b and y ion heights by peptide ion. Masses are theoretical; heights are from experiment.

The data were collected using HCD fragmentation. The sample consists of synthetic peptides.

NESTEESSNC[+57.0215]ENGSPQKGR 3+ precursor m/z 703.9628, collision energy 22
mz:244.093 ab:40 b2
mz:331.125 ab:7 b3
mz:422.225 ab:1 y8++
mz:561.215 ab:3 b5
mz:623.783 ab:3 y11++
mz:667.299 ab:9 y12++
mz:672.379 ab:1 y6
mz:690.258 ab:3 b6
mz:710.815 ab:21 y13++
mz:775.337 ab:24 y14++
mz:839.858 ab:26 y15++
mz:890.382 ab:33 y16++
mz:933.898 ab:100 y17++
mz:998.419 ab:2 y18++

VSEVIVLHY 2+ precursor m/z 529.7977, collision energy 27
mz:182.081 ab:4 y1
mz:187.108 ab:48 b2
mz:316.150 ab:47 b3
mz:319.140 ab:52 y2
mz:322.692 ab:6 y5++
mz:372.226 ab:3 y6++
mz:415.219 ab:23 b4
mz:432.224 ab:36 y3
mz:436.747 ab:2 y7++
mz:439.261 ab:1 b8++
mz:480.263 ab:4 y8++
mz:528.303 ab:12 b5
mz:531.293 ab:55 y4
mz:627.371 ab:3 b6
mz:644.377 ab:100 y5
mz:740.455 ab:1 b7
mz:743.445 ab:62 y6
mz:872.488 ab:72 y7
mz:877.514 ab:2 b8
mz:959.520 ab:91 y8

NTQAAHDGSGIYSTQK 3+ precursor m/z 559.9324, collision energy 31
mz:147.113 ab:23 y1
mz:216.098 ab:25 b2
mz:275.171 ab:12 y2
mz:313.661 ab:12 y5++
mz:344.156 ab:13 b3
mz:376.219 ab:14 y3
mz:463.251 ab:43 y4
mz:470.199 ab:6 b10++
mz:596.783 ab:42 y11++
mz:626.314 ab:100 y5
mz:632.302 ab:24 y12++
mz:667.820 ab:54 y13++
mz:731.850 ab:33 y14++
mz:739.398 ab:7 y6
mz:782.374 ab:18 y15++
mz:796.420 ab:13 y7
mz:882.370 ab:6 b9
mz:883.452 ab:13 y8
mz:939.391 ab:11 b10
mz:940.473 ab:28 y9
mz:1055.500 ab:24 y10
mz:1192.559 ab:7 y11
mz:1263.596 ab:6 y12